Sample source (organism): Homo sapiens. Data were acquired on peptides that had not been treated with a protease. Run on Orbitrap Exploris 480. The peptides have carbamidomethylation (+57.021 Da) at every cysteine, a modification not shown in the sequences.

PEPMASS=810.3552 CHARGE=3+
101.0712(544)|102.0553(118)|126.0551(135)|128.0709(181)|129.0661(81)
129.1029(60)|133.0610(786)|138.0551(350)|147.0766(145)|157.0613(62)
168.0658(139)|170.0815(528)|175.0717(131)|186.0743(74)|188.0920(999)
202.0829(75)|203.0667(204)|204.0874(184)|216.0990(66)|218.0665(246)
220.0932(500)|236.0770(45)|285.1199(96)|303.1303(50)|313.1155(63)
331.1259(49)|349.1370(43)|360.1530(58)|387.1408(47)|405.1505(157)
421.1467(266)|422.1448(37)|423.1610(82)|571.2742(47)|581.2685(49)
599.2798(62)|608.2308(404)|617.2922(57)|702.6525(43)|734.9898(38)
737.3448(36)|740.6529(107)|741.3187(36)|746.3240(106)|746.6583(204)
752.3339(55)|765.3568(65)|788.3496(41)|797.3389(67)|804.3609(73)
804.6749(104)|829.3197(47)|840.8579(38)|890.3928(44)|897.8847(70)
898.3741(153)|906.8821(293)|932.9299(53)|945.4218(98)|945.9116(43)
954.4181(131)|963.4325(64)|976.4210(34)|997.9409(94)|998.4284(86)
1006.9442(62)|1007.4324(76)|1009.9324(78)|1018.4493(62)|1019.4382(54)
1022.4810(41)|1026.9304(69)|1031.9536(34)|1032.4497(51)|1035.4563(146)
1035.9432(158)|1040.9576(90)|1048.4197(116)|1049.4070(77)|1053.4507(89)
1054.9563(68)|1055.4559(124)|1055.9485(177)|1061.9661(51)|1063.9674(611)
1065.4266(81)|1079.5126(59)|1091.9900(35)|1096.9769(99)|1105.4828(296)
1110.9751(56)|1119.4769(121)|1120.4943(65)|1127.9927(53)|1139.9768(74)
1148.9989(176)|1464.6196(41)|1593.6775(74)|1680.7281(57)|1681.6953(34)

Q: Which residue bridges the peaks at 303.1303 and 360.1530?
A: The residue matching the gap of 57.0227 is glycine (G), residue mass 57.0215.

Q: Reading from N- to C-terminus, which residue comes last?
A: Asparagine, written N.

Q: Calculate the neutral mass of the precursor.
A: Mass (neutral) 2428.044 Da, computed as (m/z − 1.00728) × 3.

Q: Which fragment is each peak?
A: 133.0610 = y1 +N | 220.0932 = y2 +S | 349.1370 = y3 +E | 1048.4197 = y9 | 906.8821 = y16++ | 963.4325 = y17++ +L | 1006.9442 = y18++ +S | 1035.4563 = y19++ +G | 1063.9674 = y20++ +G | 1127.9927 = y21++ +Q | 752.3339 = y21+++ | 175.0717 = b2 +SS | 303.1303 = b3 +Q | 360.1530 = b4 +G | 617.2922 = b7 +GSL | 932.9299 = b18++ | 1040.9576 = b20++ +SE | 1105.4828 = b21++ +E | 1148.9989 = b22++ +S | 202.0829 = y2-H2O | 203.0667 = y2-NH3 | 331.1259 = y3-H2O | 741.3187 = y13-H2O++ | 897.8847 = y16-H2O++ | 898.3741 = y16-NH3++ | 954.4181 = y17-H2O++ | 997.9409 = y18-H2O++ | 998.4284 = y18-NH3++ | 1026.9304 = y19-NH3++ | 1054.9563 = y20-H2O++ | 1055.4559 = y20-NH3++ | 1119.4769 = y21-NH3++ | 157.0613 = b2-H2O | 285.1199 = b3-H2O | 599.2798 = b7-H2O | 1031.9536 = b20-H2O++ | 1032.4497 = b20-NH3++ | 1096.9769 = b21-NH3++ | 1139.9768 = b22-H2O++ | 147.0766 = a2 | 804.3609 = precursor-H2O+++ | 804.6749 = precursor-NH3+++ | 216.0990 = internal-SQ | 571.2742 = internal-PSEEK | 101.0712 = imm(Q) | 102.0553 = imm(E) | 1055.9485 = y20-NH3++ iso1

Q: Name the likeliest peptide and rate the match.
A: SSQGGSLPSEEKGHPQEESEESN
How sure: firm